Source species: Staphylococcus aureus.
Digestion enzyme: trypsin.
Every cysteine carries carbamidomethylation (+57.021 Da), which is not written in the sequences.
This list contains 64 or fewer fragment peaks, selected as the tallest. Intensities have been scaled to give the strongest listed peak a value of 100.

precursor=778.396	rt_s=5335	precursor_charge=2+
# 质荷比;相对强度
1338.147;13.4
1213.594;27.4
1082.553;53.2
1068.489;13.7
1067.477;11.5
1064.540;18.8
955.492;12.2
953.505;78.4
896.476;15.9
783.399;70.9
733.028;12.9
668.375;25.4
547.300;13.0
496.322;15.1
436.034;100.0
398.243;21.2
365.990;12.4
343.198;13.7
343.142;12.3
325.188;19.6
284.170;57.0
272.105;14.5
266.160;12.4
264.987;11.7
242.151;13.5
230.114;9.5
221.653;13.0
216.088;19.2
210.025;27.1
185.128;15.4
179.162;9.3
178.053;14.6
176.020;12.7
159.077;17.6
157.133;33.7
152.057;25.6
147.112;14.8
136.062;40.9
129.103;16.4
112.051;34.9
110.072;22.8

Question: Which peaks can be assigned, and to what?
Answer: y1 (147.11) | y2 (284.17) | y4 (496.32) | y6 (668.38) | y7 (783.40) | y8 (896.48) | y9 (953.51) | y10 (1082.55) | y11 (1213.59) | b2 (185.13) | b3 (242.15) | b4 (343.20) | y1-H2O (129.10) | y2-H2O (266.16) | y10-H2O (1064.54) | b4-H2O (325.19) | a2 (157.13) | internal GT (159.08) | internal AGT (230.11) | immonium H (110.07)

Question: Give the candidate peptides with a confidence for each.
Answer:
#1 LAGTMEGLN(deam)GDVIHK, probability 0.99